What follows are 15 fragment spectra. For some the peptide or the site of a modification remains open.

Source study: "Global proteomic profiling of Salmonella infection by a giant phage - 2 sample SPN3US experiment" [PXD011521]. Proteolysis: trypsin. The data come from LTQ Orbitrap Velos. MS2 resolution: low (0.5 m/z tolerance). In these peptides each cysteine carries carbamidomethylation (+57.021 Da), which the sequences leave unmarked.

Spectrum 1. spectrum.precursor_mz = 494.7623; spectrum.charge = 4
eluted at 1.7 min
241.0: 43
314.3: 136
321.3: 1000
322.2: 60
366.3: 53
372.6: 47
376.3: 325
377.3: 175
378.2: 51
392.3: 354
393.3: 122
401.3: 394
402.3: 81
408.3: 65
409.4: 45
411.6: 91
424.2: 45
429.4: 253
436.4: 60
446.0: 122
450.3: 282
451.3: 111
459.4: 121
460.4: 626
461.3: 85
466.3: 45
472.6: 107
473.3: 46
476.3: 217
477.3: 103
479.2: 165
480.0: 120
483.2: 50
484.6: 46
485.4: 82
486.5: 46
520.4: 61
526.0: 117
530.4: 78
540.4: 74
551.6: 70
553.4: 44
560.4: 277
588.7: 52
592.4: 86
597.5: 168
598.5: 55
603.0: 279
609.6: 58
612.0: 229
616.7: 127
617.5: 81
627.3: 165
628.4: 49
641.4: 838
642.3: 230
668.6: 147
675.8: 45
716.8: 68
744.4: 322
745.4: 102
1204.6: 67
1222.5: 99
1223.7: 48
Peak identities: y3 (401.3); y5 (641.4); y5 2+ (321.3); y7 2+ (459.4); y9 2+ (560.4); y10 2+ (616.7); b5 (540.4); b6 (597.5); b7 (744.4); b8 2+ (429.4); b10 2+ (530.4); b11 (1222.5); b11 2+ (612.0); b12 2+ (668.6); b11-H2O (1204.6); b11-H2O 2+ (603.0); y3 isotope (402.3); b6 isotope (598.5); y5 isotope (642.3); b7 isotope (745.4); b11 isotope (1223.7)
Proposed sequence: ILELAGFLDSYIPE(me)PER
Confidence: about even
Runners-up: IIELAGFLDSYIPE(me)PER [about even]

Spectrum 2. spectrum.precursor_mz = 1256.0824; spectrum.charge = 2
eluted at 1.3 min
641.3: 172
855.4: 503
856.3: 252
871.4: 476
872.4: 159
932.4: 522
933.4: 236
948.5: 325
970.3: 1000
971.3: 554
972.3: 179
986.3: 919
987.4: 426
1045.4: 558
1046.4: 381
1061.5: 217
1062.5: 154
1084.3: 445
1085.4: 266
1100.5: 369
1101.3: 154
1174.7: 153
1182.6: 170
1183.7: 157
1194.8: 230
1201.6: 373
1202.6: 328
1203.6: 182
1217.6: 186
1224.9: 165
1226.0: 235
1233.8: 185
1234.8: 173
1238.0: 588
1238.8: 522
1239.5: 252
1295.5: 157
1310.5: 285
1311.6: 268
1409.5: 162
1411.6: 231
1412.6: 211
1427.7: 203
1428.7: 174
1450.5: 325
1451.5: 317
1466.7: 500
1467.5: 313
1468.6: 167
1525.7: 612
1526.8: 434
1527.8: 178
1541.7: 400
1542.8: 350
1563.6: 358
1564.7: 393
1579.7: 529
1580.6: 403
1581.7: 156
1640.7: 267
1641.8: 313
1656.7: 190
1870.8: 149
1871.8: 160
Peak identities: y5 (641.3); y8 (932.4); y9 (1045.4); y11 (1201.6); y13 (1427.7); y14 (1541.7); y15 (1656.7); y20 2+ (1174.7); b6 (855.4); b7 (970.3); b8 (1084.3); b10 (1310.5); b12 (1466.7); b13 (1579.7); b16 (1870.8); b6 isotope (856.3); y8 isotope (933.4); b7 isotope (971.3); y9 isotope (1046.4); b8 isotope (1085.4); y11 isotope (1202.6); b10 isotope (1311.6); y13 isotope (1428.7); b12 isotope (1467.5); y14 isotope (1542.8); b13 isotope (1580.6); b16 isotope (1871.8)
Proposed sequence: YRYEQDDNP(ox)LGVIGSFTYTEK
Confidence: more likely than not

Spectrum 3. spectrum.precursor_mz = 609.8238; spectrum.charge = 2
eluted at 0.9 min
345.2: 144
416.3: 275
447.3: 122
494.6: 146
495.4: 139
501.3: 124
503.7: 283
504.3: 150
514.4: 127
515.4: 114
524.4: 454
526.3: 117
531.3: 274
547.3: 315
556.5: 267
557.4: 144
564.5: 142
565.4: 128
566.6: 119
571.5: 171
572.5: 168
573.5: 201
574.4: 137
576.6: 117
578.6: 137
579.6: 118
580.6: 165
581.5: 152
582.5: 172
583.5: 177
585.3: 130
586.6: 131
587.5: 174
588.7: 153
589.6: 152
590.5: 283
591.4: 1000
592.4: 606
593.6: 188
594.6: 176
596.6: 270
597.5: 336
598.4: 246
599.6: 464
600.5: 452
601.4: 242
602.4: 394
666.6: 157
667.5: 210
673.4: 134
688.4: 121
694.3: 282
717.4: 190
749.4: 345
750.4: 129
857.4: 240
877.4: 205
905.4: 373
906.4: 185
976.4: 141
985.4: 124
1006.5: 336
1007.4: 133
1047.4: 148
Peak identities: y3 (345.2); y4 (416.3); y5 (531.3); y6 (602.4); y7 (749.4); y8 (877.4); y9 (1006.5); b6 (688.4); y6-NH3 (585.3); y7 isotope (750.4); y9 isotope (1007.4)
Proposed sequence: LVQ(deam)QFADAGIR
Confidence: highly likely
Runners-up: LVQQ(deam)FADAGIR [less likely]
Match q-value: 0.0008

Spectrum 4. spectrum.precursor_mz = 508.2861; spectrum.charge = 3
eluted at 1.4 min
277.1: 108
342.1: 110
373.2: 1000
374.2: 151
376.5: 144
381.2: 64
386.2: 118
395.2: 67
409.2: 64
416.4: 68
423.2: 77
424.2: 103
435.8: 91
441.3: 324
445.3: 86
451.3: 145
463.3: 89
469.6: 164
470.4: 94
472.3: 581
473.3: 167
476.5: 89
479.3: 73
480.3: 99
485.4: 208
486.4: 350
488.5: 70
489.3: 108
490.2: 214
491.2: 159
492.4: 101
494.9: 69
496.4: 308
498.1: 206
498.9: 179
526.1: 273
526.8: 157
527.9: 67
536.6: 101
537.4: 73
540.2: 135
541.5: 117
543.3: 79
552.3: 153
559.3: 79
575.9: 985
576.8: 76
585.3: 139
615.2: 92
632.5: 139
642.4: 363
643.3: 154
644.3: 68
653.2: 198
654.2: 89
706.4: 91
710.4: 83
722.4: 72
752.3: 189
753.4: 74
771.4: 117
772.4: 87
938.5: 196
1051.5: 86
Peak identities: y3 (373.2); y4 (472.3); y5 (585.3); y6 (642.4); y7 (771.4); y7 2+ (386.2); y8 2+ (435.8); b3 (342.1); b5 (540.2); b7 (752.3); b9 (938.5); b9 2+ (469.6); b10 (1051.5); b11 2+ (575.9); b4-H2O (423.2); b8 2+ or b4 (441.3); y3 isotope (374.2); y4 isotope (473.3); y6 isotope (643.3)
Proposed sequence: (+26)-DAEVVLVEGLVPTR
Confidence: more likely than not

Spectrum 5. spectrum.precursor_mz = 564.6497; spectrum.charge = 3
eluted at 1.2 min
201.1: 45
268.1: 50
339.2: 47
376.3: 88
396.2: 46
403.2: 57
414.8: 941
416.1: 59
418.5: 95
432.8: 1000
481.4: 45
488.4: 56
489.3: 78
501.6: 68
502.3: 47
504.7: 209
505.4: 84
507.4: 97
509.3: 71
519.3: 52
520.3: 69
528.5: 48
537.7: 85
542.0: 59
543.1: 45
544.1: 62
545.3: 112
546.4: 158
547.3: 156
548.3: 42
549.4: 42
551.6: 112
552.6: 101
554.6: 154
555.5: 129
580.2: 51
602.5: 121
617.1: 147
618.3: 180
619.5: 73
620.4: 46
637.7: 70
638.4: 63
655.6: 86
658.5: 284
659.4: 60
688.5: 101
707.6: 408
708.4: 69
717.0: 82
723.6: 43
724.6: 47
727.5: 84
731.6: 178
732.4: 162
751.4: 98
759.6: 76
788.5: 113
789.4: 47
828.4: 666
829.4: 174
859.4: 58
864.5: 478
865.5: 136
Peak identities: y4 (489.3); y5 (618.3); y7 (828.4); y7 2+ (414.8); b6 (638.4); b7 (751.4); b7 2+ (376.3); b8 (864.5); b8 2+ (432.8); b9 2+ (481.4); b10 2+ (537.7); b11 2+ (602.5); b5-H2O (505.4); a4 (396.2); y5 isotope (619.5); y7 isotope (829.4); b8 isotope (865.5)
Proposed sequence: GRPIVN(deam)LLPLEANER
Confidence: highly likely
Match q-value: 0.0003

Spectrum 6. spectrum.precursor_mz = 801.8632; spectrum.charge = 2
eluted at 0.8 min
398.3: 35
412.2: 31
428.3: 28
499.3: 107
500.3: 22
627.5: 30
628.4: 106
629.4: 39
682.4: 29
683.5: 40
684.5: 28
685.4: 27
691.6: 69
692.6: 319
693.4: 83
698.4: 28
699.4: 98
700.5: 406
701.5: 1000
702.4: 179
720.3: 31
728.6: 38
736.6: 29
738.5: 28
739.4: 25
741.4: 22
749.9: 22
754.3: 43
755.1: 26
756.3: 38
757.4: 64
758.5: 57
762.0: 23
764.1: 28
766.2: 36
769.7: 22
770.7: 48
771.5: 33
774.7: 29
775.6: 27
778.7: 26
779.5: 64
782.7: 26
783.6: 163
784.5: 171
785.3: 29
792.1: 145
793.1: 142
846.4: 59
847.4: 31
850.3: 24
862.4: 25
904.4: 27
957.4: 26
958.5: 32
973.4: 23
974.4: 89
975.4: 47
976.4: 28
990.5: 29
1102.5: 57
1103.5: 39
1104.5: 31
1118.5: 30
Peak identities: y3 (398.3); y4 (499.3); y5 (628.4); y6 (699.4); y7 (846.4); y8 (974.4); y9 (1102.5); y11 2+ (701.5); b5 (629.4); b6 (757.4); b7 (904.4); y6-NH3 (682.4); y11-H2O 2+ (692.6); b8-NH3 (958.5); y4 isotope (500.3); y7 isotope (847.4); y9 isotope (1103.5)
Proposed sequence: SNPW(ox)QQFAETHNK
Confidence: about even
Runners-up: SNP(ox)WQQFAETHNK [less likely]

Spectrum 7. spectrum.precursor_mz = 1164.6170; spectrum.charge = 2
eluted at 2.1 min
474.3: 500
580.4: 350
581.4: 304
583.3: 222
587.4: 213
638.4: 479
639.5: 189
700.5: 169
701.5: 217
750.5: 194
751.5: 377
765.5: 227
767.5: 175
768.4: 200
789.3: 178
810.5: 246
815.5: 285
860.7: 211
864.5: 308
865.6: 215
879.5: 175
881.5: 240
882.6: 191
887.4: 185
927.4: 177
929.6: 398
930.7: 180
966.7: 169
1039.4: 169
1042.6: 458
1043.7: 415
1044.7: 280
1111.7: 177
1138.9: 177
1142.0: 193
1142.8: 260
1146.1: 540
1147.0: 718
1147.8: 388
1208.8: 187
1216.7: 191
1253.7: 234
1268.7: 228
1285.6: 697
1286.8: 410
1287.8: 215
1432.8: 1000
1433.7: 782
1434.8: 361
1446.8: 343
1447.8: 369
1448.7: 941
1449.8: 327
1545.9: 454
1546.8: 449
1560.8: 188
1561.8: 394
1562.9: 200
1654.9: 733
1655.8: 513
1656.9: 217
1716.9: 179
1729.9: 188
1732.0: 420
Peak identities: none
Proposed sequence: unknown

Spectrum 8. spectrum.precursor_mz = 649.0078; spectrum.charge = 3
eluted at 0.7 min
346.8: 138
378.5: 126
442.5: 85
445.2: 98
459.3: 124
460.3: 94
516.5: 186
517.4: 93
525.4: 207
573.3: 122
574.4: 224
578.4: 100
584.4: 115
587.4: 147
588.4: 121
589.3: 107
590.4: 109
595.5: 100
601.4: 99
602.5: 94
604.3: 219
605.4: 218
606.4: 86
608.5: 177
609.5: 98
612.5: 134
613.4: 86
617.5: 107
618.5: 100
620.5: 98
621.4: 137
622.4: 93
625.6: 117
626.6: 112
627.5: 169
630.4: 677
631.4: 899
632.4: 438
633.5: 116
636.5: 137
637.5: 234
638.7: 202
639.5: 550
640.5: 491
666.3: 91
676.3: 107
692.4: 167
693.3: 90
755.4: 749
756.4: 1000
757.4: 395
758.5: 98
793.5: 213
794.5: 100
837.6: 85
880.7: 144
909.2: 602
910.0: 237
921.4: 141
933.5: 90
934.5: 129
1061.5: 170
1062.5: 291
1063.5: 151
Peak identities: y4 (459.3); y5 (587.4); y7 (755.4); y11 2+ (608.5); y14 2+ (793.5); y16 2+ (880.7); y17 2+ (909.2); b6 (601.4); b9 (934.5); b10 (1062.5); b10 isotope (1063.5)
Proposed sequence: KGSSLQQ(deam)GFQKPAQAVNR
Confidence: less likely
Runners-up: KGSSLQ(deam)QGFQKPAQAVNR [less likely]; KGSSLQQGFQKPAQ(deam)AVNR [less likely]; KGSSLQQGFQ(deam)KPAQAVNR [less likely]

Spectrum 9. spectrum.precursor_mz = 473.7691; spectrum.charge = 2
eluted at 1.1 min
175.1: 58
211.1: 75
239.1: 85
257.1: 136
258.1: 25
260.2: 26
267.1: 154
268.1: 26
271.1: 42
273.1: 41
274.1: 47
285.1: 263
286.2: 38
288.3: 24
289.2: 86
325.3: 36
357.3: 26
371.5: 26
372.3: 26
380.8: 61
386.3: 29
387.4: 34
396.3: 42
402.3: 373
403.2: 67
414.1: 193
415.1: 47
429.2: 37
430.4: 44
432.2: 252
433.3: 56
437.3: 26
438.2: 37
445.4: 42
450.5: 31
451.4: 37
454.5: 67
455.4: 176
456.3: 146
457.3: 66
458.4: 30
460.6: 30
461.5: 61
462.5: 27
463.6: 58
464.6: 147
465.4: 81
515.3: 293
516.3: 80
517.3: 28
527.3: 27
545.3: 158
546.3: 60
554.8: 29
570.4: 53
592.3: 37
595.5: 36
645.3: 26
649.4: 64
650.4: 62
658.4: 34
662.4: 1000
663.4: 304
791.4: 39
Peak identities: y1 (175.1); y2 (289.2); y3 (402.3); y4 (515.3); y5 (662.4); y6 (791.4); b2 (285.1); b3 (432.2); b4 (545.3); b5 (658.4); y2-H2O (271.1); b2-H2O (267.1); b3-H2O (414.1); b4-H2O (527.3); a2 (257.1); parent-H2O 2+ (464.6); y3 isotope (403.2); b3-H2O isotope (415.1); b3 isotope (433.3); y4 isotope (516.3); b4 isotope (546.3); y5 isotope (663.4)
Proposed sequence: (ac)-LEFIINR
Confidence: highly likely
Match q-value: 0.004

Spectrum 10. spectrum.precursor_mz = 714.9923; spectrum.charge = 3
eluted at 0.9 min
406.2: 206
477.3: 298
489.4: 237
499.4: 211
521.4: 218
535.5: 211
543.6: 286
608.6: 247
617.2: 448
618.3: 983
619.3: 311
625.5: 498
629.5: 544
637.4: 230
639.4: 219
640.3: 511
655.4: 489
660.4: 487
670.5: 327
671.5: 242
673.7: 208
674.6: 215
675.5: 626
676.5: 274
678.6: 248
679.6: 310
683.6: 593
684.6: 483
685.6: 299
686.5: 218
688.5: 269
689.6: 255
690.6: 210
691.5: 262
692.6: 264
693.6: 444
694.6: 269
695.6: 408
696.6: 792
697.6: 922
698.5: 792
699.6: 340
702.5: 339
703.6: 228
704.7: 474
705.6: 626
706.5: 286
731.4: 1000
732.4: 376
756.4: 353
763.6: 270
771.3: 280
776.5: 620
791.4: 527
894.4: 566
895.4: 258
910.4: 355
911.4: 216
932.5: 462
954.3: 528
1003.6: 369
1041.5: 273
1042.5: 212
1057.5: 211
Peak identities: y4 (489.4); y5 (618.3); y6 (731.4); y7 (894.4); y8 (1041.5); y8 2+ (521.4); b11 2+ (625.5); b13 2+ (763.6); y5 isotope (619.3); y6 isotope (732.4); y7 isotope (895.4); y8 isotope (1042.5)
Proposed sequence: YGENSH(ox)QQAAFYIEENVK
Confidence: less likely

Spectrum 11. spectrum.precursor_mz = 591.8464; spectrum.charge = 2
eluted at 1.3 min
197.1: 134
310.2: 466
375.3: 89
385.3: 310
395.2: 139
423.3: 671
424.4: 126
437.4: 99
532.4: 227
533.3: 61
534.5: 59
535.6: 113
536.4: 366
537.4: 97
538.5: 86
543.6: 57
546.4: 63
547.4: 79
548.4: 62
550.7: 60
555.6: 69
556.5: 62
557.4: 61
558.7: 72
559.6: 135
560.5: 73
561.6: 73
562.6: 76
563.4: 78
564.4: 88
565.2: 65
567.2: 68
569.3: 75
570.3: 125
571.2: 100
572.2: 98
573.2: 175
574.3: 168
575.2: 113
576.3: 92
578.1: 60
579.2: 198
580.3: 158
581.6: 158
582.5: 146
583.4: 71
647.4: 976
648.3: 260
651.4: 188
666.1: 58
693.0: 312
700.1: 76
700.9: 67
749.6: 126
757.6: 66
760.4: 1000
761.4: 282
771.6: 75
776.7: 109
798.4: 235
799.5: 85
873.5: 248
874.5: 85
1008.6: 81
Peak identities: y3 (385.3); y4 (532.4); y5 (647.4); y6 (760.4); y7 (873.5); y7 2+ (437.4); b2 (197.1); b3 (310.2); b4 (423.3); b5 (536.4); b6 (651.4); b7 (798.4); b9 (1008.6); a4 (395.2); b4 isotope (424.4); y4 isotope (533.3); b5 isotope (537.4); y5 isotope (648.3); y6 isotope (761.4); b7 isotope (799.5); y7 isotope (874.5)
Proposed sequence: (+26)-IGLLLDM(ox)PLR
Confidence: highly likely
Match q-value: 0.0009

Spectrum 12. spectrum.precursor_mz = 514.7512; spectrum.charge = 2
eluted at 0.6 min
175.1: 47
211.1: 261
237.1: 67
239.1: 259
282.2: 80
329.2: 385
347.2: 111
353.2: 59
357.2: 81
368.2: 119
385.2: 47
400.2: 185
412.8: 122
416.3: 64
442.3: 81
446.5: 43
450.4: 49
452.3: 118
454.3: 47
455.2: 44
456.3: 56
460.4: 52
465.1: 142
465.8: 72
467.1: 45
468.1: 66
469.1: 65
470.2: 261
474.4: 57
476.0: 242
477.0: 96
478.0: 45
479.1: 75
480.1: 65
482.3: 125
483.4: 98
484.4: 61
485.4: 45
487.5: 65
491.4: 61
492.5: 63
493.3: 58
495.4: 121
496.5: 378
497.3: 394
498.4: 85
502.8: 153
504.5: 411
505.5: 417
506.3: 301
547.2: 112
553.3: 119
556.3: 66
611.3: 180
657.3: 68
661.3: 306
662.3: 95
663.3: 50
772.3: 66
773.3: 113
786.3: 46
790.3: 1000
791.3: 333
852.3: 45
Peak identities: y1 (175.1); y3 (347.2); y5 (547.2); y6 (661.3); y7 (790.3); y8 2+ (452.3); b2 (239.1); b3 (368.2); b4 (482.3); b5 (553.3); y7-H2O (772.3); y7-NH3 (773.3); a2 (211.1); parent-H2O 2+ (505.5); y6 isotope (662.3); y7 isotope (791.3)
Proposed sequence: (+26)-VLENAEGDR
Confidence: more likely than not

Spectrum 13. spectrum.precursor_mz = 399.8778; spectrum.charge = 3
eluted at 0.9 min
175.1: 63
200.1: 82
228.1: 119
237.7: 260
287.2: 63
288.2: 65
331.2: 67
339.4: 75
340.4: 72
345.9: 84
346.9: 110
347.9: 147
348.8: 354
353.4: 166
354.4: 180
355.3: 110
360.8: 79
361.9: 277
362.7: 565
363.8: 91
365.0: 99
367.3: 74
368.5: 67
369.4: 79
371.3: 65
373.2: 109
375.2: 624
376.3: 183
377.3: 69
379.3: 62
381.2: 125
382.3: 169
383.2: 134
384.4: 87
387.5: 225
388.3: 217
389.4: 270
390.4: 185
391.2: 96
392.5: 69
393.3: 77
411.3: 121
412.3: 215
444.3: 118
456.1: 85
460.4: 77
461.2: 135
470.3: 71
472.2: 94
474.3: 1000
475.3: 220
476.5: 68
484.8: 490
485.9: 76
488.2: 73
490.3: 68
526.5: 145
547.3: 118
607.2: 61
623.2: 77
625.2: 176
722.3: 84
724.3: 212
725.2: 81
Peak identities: y1 (175.1); y2 (288.2); y3 (375.2); y4 (474.3); y4 2+ (237.7); y5 2+ (287.2); b4 (625.2); b5 (724.3); b5 2+ (362.7); b6 2+ (412.3); b4-H2O (607.2); a3 (379.3); y3 isotope (376.3); y4 isotope (475.3); b5 isotope (725.2)
Proposed sequence: KYDW(diox)VVSLR
Confidence: highly likely
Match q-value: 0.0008

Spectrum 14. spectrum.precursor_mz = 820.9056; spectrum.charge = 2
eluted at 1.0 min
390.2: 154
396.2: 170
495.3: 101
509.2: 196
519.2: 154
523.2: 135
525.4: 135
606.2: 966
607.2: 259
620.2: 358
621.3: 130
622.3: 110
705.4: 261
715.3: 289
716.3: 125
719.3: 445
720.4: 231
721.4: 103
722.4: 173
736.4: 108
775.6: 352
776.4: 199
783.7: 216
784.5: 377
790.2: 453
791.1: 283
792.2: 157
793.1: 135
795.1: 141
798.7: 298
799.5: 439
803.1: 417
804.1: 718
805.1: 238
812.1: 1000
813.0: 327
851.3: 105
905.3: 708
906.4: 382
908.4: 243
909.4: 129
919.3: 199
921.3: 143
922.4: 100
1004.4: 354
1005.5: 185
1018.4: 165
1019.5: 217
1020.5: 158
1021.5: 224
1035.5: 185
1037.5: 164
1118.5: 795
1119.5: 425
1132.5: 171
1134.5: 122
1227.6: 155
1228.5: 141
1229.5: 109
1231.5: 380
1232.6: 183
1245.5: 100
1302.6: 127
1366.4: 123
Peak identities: y3 (390.2); y4 (519.2); y5 (620.2); y7 (804.1); y8 (919.3); y9 (1018.4); y10 (1132.5); y11 (1245.5); b5 (396.2); b6 (509.2); b8 (722.4); b10 (908.4); b11 (1021.5); b14 (1366.4); y6-H2O (715.3); y11-H2O (1227.6); b7-NH3 (606.2); b8-NH3 (705.4); parent-H2O 2+ (812.1); b7-NH3 isotope (607.2); y5 isotope (621.3); y6-H2O isotope (716.3); y7 isotope (805.1); b10 isotope (909.4); y11-H2O isotope (1228.5)
Proposed sequence: GD(-h2o)VAALNVDALTEDQK
Confidence: highly likely
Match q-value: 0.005

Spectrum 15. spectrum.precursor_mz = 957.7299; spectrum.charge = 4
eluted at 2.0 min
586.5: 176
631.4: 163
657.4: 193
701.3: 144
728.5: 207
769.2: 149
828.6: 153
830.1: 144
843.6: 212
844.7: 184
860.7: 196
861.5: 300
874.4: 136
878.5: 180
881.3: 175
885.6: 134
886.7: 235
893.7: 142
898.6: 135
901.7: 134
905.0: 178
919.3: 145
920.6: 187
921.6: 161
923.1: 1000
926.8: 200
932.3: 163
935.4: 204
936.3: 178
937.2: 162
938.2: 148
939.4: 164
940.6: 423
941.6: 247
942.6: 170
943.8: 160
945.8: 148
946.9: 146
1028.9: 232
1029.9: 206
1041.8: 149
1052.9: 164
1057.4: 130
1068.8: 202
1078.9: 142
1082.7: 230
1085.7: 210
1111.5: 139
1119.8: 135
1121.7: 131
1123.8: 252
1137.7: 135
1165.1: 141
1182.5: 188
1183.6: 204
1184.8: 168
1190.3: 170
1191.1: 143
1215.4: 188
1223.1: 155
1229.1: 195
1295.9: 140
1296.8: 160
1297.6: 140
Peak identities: y5 (586.5); y6 (657.4); y7 (728.5); y8 (843.6); y10 (1121.7); b11 or y31 3+ (1182.5)
Proposed sequence: AVIVLDENDNVIFSQLVDEITHEP(ox)DYDAALNVLK
Confidence: less likely
Runners-up: AVIVLDENDNVIFSQLVDEITH(ox)EPDYDAALNVLK [less likely]